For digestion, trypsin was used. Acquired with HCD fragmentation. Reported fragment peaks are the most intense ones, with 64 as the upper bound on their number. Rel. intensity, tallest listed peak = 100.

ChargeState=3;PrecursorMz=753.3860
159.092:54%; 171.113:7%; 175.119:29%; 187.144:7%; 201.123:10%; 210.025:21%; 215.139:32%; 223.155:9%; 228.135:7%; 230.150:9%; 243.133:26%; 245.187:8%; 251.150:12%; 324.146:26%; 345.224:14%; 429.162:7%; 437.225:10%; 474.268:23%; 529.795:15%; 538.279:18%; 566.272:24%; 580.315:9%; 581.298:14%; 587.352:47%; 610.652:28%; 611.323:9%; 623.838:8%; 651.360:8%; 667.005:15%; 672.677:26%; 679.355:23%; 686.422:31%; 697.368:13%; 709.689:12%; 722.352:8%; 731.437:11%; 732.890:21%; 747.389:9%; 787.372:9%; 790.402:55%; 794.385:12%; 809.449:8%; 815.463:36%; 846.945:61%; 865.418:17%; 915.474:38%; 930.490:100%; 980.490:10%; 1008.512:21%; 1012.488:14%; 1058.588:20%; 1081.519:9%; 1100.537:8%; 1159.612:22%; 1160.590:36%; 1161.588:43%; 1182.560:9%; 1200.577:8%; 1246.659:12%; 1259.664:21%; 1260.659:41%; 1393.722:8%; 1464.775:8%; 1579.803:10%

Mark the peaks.
175.119 (y1); 345.224 (y3); 474.268 (y4); 587.352 (y5); 686.422 (y6); 815.463 (y7); 930.490 (y8); 1058.588 (y9); 529.795 (y9++); 580.315 (y10++); 1246.659 (y11); 623.838 (y11++); 1393.722 (y12); 697.368 (y12++); 1464.775 (y13); 732.890 (y13++); 1579.803 (y14); 790.402 (y14++); 846.945 (y15++); 915.474 (y16++); 610.652 (y16+++); 1008.512 (y17++); 672.677 (y17+++); 243.133 (b2); 566.272 (b4); 679.355 (b5); 794.385 (b6); 865.418 (b7); 1012.488 (b8); 1200.577 (b10); 722.352 (b12++); 1081.519 (b9-H2O); 1182.560 (b10-H2O); 215.139 (a2); 538.279 (a4); 651.360 (a5); 747.389 (p-H2O+++); 171.113 (int AV); 223.155 (int HL-CO); 230.150 (int TK); 251.150 (int HL); 324.146 (int WH); 159.092 (imm(W))

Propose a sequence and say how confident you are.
{"IEWHLN[+0.9840]AFSTKDEVIEAVR": "99%"}